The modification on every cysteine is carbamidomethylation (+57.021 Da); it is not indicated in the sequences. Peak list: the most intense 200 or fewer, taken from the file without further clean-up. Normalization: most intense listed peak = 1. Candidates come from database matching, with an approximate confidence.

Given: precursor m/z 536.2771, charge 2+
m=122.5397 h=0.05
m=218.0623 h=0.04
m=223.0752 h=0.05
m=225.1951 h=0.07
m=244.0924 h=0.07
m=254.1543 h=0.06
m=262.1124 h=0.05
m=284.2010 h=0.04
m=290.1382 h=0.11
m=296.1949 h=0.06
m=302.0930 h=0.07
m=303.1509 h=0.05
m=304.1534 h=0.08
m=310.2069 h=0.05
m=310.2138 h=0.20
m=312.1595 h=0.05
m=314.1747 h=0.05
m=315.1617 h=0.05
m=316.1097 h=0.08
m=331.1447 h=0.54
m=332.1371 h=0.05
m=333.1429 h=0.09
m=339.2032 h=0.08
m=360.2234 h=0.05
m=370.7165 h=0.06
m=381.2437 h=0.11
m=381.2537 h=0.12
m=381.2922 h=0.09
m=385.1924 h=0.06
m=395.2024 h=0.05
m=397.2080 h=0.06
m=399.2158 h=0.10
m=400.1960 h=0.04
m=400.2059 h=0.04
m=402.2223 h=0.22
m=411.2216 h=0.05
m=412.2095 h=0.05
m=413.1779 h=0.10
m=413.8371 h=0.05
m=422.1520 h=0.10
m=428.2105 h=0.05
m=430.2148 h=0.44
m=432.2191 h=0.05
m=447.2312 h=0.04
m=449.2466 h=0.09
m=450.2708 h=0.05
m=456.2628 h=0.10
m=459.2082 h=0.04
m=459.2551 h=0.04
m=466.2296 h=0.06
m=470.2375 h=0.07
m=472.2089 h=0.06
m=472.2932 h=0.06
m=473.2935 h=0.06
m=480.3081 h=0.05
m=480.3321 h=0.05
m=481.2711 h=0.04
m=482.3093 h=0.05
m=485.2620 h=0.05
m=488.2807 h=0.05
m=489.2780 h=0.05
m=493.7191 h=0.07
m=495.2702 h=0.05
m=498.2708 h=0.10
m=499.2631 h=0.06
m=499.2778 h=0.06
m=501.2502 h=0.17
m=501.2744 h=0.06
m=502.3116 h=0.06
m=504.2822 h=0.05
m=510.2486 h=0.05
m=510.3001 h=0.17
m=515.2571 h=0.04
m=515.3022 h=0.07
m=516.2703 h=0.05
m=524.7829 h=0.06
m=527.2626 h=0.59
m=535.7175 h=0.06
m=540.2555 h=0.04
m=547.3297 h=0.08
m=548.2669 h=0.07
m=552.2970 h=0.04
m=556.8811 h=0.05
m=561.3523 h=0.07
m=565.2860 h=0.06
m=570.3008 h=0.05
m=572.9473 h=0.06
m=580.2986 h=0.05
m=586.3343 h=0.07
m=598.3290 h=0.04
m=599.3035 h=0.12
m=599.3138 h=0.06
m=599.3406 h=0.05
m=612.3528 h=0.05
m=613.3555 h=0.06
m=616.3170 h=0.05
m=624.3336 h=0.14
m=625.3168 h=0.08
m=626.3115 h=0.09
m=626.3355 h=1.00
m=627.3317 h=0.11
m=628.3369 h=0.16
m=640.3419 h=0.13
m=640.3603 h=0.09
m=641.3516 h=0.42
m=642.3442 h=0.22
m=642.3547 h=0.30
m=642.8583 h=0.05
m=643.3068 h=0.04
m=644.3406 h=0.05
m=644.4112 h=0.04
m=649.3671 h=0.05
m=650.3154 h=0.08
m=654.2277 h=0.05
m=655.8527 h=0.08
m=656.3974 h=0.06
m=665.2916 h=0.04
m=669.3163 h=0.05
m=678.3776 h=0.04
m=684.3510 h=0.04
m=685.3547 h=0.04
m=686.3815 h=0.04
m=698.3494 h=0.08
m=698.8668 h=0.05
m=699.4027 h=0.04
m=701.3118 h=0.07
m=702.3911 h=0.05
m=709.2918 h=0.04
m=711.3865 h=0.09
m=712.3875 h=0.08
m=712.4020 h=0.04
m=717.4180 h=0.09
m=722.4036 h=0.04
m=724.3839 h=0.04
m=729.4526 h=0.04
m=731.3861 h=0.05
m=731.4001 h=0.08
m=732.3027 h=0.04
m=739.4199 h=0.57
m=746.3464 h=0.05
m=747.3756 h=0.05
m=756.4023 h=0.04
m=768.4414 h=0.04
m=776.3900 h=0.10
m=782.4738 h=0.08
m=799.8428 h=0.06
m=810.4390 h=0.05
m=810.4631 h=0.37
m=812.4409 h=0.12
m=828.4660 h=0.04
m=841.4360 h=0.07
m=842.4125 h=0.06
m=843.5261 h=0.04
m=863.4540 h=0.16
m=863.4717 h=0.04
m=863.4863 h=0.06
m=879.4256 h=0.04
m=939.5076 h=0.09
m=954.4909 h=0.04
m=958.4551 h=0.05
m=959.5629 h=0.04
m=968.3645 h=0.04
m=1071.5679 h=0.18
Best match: CGLVPVLAEN
Estimated confidence: 99%
Formula: C46H78N12O15S | Theoretical neutral mass: 1070.5430 Da | Source protein: Serotransferrin (TF, Q29443) | Residues: 424-433 | Observed mass: 1070.540 Da | Termini: one end was not made by the enzyme | Residues whose order the peaks leave open: C1-G2
Peaks accounted for: y3 at 333.14; y6 at 642.34; b2 at 218.06; b3 at 331.14; b4 at 430.21; b5 at 527.26; b6 at 626.34; b7 at 739.42; b8 at 810.46; b9 at 939.51; y2-H2O at 244.09; y3-NH3 at 316.11; y4-H2O at 428.21; y6-H2O at 624.33; y6-NH3 at 625.32; y7-NH3 at 724.38; b4-H2O at 412.21; a3 at 303.15; internal-LVP at 310.21; internal-LAE at 314.17; internal-PVLA at 381.25

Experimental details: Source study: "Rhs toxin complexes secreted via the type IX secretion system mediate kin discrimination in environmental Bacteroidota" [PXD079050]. Organism(s): Chryseobacterium nematophagum. Recorded for this sample: material: culture supernatant (secreted proteins); time: overnight culture; extract: TCA precipitation. Protein cleavage by trypsin. The instrument used was timsTOF HT.